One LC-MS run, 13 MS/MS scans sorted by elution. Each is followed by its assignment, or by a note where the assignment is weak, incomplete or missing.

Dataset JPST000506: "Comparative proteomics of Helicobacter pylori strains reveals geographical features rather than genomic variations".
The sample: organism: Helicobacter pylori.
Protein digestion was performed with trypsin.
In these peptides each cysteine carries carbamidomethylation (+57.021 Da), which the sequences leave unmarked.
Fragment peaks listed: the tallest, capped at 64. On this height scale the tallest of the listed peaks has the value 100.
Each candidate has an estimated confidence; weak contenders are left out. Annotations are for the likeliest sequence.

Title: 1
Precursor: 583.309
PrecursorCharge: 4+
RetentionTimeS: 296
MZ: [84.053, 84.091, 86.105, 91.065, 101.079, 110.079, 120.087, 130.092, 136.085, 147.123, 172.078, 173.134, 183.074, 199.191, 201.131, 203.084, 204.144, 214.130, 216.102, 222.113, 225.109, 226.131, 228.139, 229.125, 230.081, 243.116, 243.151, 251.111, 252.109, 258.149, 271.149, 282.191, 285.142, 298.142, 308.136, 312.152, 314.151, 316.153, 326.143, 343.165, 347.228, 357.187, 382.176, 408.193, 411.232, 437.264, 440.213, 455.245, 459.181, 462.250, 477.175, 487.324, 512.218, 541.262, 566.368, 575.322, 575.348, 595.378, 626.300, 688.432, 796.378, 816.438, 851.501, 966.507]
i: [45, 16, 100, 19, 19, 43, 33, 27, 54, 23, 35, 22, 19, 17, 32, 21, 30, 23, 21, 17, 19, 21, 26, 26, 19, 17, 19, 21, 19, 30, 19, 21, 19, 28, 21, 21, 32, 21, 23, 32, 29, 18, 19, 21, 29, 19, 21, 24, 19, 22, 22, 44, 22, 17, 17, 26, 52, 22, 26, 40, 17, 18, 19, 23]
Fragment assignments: 575.348 y5, 688.432 y6, 347.228 y3, 130.092 y1-NH3, 626.300 b11++, 455.245 b8++, 966.507 y8, 462.250 y4, 282.191 b3-H2O, 851.501 y7, 437.264 b4
Interpretation: VSLHFTHSINDIDYLLDSLK
Posterior probability: 0.90
Bond coverage: 9 of 19
Neutral mass: 2329.207 Da
Residues whose order the peaks leave open: V1-H4, F5-S8, I9-D11, S18-K20

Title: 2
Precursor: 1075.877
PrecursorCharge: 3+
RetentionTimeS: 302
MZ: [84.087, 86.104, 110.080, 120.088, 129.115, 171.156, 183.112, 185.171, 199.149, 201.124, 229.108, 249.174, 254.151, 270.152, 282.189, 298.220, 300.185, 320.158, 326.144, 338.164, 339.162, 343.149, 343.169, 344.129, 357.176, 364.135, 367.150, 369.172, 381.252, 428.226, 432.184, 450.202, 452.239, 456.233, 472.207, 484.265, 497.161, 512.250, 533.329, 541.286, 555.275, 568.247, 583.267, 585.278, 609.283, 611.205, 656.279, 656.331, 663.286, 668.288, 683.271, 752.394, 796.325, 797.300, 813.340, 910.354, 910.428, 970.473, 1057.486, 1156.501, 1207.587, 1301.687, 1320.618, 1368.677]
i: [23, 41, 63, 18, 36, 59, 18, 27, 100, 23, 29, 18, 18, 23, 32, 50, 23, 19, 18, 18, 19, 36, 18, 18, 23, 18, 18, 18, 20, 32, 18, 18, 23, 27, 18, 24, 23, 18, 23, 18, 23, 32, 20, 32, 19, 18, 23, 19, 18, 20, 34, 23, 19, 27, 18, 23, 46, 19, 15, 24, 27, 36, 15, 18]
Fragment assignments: 199.149 b2, 298.220 b3, 1301.687 y12, 1207.587 b11, 533.329 y5
Interpretation: VVVISVDEHDNIFVDDKPMNLEALSTVVK
Posterior probability: 0.60
Neutral mass: 3224.609 Da

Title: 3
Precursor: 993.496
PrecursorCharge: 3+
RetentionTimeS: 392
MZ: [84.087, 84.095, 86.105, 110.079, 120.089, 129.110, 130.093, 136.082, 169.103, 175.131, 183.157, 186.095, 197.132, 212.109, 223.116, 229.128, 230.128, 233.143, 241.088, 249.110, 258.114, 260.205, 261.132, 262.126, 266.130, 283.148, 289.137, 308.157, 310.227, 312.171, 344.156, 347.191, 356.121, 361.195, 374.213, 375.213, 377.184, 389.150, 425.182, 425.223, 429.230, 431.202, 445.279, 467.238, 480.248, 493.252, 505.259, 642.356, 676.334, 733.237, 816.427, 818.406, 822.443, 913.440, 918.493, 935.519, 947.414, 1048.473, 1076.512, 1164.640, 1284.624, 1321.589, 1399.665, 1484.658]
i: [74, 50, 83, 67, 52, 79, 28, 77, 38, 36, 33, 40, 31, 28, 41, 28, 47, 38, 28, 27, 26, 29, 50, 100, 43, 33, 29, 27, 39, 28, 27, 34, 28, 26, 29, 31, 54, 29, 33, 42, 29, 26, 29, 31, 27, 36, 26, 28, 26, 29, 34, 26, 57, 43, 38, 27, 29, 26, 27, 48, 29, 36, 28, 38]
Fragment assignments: 822.443 b7, 1164.640 b10, 918.493 b8-NH3, 260.205 y2, 445.279 y4, 947.414 y8, 642.356 b6-NH3, 935.519 b8, 1076.512 y9, 818.406 y7
Interpretation: KVGIFNYITQFVNIHQEEEDENALK
Posterior probability: 0.90
Bond coverage: 8 of 24
Neutral mass: 2977.466 Da
Residues whose order the peaks leave open: K1-Y7, T9-Q10, F11-Q16, E19-E21, N22-A23, L24-K25

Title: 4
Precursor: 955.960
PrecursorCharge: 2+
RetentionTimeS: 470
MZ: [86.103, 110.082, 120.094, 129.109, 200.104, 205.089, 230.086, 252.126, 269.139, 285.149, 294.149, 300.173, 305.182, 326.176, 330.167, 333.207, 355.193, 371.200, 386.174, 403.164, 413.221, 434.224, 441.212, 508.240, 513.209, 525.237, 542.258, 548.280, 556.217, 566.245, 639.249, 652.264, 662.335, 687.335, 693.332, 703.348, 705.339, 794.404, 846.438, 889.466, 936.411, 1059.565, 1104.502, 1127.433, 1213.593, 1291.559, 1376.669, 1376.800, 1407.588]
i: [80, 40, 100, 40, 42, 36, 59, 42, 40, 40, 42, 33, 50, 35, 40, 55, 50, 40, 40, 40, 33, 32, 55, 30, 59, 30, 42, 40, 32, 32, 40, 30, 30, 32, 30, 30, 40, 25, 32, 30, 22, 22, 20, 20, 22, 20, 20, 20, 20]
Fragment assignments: 230.086 b2, 333.207 y2, 705.339 b7, 548.280 y4, 434.224 y3, 687.335 b7-H2O, 846.438 y8, 889.466 y18-H2O++, 662.335 y6, 1059.565 y11
Interpretation: DNASFGIFGGVAIGGNTWK
Posterior probability: 0.90
Bond coverage: 8 of 18
Neutral mass: 1909.905 Da
Residues whose order the peaks leave open: D1-N2, A3-I7, G9-V11, A12-I13, W18-K19

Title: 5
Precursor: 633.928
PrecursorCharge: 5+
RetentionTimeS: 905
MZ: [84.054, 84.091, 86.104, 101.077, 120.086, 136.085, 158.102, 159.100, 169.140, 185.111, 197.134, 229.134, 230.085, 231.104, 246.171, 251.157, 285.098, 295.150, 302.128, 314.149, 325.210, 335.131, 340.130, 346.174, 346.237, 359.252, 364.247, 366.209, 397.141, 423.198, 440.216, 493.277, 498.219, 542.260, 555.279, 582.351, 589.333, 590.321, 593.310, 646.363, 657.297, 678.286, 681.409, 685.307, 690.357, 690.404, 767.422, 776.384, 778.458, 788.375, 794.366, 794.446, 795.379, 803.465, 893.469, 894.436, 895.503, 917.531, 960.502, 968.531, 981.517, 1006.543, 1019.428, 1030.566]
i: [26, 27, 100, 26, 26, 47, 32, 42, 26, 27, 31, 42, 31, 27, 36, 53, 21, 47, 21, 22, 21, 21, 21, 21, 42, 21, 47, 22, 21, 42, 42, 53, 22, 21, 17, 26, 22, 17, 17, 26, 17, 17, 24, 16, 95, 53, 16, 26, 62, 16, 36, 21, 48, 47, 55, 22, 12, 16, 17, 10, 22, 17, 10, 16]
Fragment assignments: 690.357 y6, 893.469 b8, 493.277 b4, 251.157 b2, 364.247 b3, 803.465 y7, 229.134 y2-NH3, 346.237 b3-H2O, 440.216 int. PNLD, 776.384 b7-H2O, 589.333 y5, 359.252 y3, 1006.543 b9, 685.307 int. PNLDMN, 1030.566 y9
Interpretation: HLIEVSDVINDTTQPNLDMNLLTTEIAR
Posterior probability: 0.90
Bond coverage: 10 of 27
Neutral mass: 3164.604 Da
Residues whose order the peaks leave open: H1-L2, V5-V8, N10-M19, N20-L21, T24-E25, I26-R28

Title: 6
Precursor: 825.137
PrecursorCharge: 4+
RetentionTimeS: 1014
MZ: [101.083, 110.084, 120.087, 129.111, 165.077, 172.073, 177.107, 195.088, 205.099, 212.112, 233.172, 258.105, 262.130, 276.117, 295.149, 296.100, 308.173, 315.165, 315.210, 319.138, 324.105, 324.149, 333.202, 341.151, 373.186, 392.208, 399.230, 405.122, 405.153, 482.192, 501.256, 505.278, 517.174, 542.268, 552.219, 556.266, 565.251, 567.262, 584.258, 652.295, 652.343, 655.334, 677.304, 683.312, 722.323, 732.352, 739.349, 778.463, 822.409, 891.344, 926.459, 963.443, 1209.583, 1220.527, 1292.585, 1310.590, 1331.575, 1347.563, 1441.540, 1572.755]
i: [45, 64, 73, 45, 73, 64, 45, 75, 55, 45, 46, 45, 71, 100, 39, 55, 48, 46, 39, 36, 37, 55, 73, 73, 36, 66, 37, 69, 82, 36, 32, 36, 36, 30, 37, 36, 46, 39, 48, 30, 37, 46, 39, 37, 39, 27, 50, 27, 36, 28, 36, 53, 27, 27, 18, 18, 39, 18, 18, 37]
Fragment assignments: 405.153 b3, 341.151 b3-CH4SO, 392.208 y3, 963.443 y8, 739.349 y13++, 1331.575 y12-NH3, 722.323 b6, 552.219 b4, 652.343 y5, 1572.755 y14-H2O, 505.278 y4, 1220.527 y11
Interpretation: M[Oxidation]QEFLGFGVVGNFAGHLEQAGESHSFINMK
Posterior probability: 0.90
Bond coverage: 9 of 29
Neutral mass: 3296.519 Da
Residues whose order the peaks leave open: M1-E3, L5-G6, F7-L17, E18-Q19, A20-E22, S23-S25, N28-K30

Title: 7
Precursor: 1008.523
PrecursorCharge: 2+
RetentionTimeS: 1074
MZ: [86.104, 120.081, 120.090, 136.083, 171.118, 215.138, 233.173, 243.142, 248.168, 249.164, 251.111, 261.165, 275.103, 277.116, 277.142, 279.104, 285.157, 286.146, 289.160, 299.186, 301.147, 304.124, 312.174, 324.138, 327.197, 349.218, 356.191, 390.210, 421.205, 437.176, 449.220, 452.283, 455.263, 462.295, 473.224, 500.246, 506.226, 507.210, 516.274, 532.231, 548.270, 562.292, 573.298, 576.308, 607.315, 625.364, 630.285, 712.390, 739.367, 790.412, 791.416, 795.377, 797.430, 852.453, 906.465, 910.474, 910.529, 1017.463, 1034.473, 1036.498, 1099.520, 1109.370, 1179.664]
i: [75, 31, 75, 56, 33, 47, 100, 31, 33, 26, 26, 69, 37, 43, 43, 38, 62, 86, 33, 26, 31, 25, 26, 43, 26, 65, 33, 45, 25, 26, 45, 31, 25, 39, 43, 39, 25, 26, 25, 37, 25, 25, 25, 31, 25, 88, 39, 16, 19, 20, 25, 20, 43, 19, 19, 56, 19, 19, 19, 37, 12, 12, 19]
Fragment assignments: 233.173 a2, 625.364 y5, 286.146 int. LGD, 261.165 b2, 349.218 y3, 285.157 int. GIN, 910.474 y8, 390.210 b3, 797.430 y7, 462.295 y4, 248.168 y2, 243.142 b2-H2O, 120.081 imm F, 1179.664 y11
Interpretation: LFEYGINAVVLGDYLTTK
Posterior probability: 0.99
Bond coverage: 9 of 17
Species: Helicobacter pylori
Neutral mass: 2015.031 Da
Residues whose order the peaks leave open: L1-F2, Y4-N7, A8-V10, G12-D13, T17-K18

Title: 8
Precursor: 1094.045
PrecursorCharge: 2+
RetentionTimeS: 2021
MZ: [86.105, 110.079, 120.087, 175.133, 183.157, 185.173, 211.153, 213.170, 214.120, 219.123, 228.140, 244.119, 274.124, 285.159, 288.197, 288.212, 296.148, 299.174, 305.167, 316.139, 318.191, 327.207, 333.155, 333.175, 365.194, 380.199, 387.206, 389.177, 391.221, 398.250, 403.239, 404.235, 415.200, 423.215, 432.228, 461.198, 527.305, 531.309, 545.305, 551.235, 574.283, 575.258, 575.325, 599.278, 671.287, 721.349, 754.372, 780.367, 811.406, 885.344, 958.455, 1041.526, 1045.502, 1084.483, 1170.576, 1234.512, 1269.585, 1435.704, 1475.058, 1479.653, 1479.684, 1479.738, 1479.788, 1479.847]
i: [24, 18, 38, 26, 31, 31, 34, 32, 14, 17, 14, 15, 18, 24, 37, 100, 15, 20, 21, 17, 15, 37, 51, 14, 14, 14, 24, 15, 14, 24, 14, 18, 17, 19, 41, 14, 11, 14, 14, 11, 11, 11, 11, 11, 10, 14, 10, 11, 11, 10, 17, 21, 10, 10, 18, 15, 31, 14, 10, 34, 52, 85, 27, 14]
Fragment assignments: 1479.738 y13-CH4SO, 288.197 y2, 327.207 b3, 398.250 b4, 958.455 y8, 1234.512 y10, 403.239 y3, 545.305 b5, 527.305 b5-H2O, 811.406 y7, 574.283 y5-NH3, 754.372 y6
Interpretation: IVNAFVPLVEM[Oxidation]FGYSTDLR
Posterior probability: 0.90
Bond coverage: 9 of 18
Species: Helicobacter pylori
Neutral mass: 2186.075 Da
Residues whose order the peaks leave open: I1-N3, V6-V9, E10-M11, Y14-T16, L18-R19

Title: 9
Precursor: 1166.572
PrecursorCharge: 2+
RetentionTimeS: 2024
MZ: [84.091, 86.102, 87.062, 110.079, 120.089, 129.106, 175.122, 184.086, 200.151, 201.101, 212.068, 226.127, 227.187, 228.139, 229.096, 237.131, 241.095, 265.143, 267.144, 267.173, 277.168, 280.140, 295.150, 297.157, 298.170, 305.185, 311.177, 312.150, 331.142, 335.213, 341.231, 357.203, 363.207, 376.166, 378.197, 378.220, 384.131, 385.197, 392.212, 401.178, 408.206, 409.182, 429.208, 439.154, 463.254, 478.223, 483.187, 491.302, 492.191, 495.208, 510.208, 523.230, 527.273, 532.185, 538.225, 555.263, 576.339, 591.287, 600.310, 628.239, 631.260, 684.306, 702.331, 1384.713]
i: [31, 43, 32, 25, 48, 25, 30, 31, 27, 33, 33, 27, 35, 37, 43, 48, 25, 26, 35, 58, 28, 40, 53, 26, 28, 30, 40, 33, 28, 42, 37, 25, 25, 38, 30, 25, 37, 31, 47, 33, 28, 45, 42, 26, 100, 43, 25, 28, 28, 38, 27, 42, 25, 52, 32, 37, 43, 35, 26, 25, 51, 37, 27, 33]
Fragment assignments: 463.254 y5, 295.150 b2, 392.212 y4, 409.182 b3, 576.339 y6, 523.230 b4, 267.144 a2, 305.185 y3, 129.106 y1-H2O
Interpretation: FFNNITYLIVDGNNMIASTGK
Posterior probability: 0.45
Also possible: FFNNITYIIVDGNNMIASTGK (0.45)
I/L variants: identical fragment masses.
Neutral mass: 2331.129 Da

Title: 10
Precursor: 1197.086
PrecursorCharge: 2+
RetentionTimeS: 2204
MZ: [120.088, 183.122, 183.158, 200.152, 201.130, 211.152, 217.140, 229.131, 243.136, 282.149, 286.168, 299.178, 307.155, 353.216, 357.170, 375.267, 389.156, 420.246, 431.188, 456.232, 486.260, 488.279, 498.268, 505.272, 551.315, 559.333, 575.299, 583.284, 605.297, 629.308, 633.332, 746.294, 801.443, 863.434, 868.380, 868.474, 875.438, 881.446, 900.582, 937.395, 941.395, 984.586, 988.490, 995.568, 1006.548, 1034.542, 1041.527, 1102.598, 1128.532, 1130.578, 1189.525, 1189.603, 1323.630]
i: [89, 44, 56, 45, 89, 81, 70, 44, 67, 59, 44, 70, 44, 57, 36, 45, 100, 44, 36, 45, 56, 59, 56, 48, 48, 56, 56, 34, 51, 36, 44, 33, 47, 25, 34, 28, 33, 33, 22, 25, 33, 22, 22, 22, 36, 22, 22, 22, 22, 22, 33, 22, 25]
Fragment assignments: 201.130 y2-NH3, 217.140 a2, 488.279 y5, 559.333 y6, 505.272 b4, 801.443 y8, 633.332 b5, 1034.542 b10, 1189.603 y11
Interpretation: FPIFQGGMGVGISWDELAGNVAK
Posterior probability: 0.90
Bond coverage: 7 of 22
Neutral mass: 2392.157 Da
Residues whose order the peaks leave open: F1-F4, G6-V10, G11-I12, S13-D15, E16-L17, G19-K23

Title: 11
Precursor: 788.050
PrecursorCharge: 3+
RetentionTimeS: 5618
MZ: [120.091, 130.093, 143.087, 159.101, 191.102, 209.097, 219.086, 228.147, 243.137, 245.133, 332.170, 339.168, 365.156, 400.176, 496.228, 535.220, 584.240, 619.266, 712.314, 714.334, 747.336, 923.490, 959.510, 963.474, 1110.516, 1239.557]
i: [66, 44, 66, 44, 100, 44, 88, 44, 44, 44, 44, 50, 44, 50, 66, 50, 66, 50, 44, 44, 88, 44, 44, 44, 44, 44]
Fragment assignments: 219.086 b2, 747.336 y6, 496.228 y4, 365.156 y6-H2O++, 130.093 y1-NH3, 332.170 b3, 959.510 y8
Interpretation: SMIMLNLGDLWELVNHSDFK
Posterior probability: 0.90
Bond coverage: 5 of 19
Species: Helicobacter pylori
Neutral mass: 2361.128 Da
Residues whose order the peaks leave open: S1-M2, M4-E12, L13-V14, N15-H16, S17-K20

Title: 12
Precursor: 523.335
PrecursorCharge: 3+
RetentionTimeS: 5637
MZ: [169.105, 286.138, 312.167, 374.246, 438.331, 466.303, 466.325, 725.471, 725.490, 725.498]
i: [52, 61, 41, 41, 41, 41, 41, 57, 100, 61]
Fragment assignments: 725.490 y7, 286.138 b3, 374.246 int. FIL, 466.303 int. PALIA
Interpretation: LGDFILAIPALIALK
Posterior probability: 0.60
Neutral mass: 1566.983 Da

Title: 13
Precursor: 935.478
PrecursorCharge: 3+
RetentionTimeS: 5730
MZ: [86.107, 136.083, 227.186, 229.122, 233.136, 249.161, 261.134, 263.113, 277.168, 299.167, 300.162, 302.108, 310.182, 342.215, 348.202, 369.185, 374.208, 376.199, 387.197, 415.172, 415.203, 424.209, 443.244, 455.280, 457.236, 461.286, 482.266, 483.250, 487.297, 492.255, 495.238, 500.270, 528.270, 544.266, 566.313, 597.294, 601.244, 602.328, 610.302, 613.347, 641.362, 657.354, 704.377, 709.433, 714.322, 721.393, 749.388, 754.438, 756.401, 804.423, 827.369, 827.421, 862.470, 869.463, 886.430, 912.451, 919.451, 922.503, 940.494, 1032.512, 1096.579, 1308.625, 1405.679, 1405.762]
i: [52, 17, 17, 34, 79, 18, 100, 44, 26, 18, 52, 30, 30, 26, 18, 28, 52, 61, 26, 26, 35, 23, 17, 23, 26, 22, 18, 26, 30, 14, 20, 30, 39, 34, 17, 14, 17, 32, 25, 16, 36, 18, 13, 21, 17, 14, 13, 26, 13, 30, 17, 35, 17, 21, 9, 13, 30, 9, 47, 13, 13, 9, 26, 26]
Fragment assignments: 300.162 b3, 374.208 int. PYL, 940.494 b9, 528.270 b5, 641.362 b6, 544.266 y4, 310.182 y2, 919.451 y7, 487.297 int. PYLI, 500.270 a5, 804.423 y6, 415.172 b4, 754.438 b7, 1405.762 y11, 455.280 int. DIIL, 869.463 b8, 657.354 y5, 613.347 a6, 749.388 int. PYLIDF, 1032.512 y8, 922.503 b9-H2O, 1308.625 y22-H2O++
Interpretation: LGEDIILDAICSVPYLIDFIYAYK
Posterior probability: 0.99
Bond coverage: 14 of 23
Species: Helicobacter pylori
Neutral mass: 2803.412 Da
Residues whose order the peaks leave open: L1-E3, I10-V13, P14-L16, Y21-A22, Y23-K24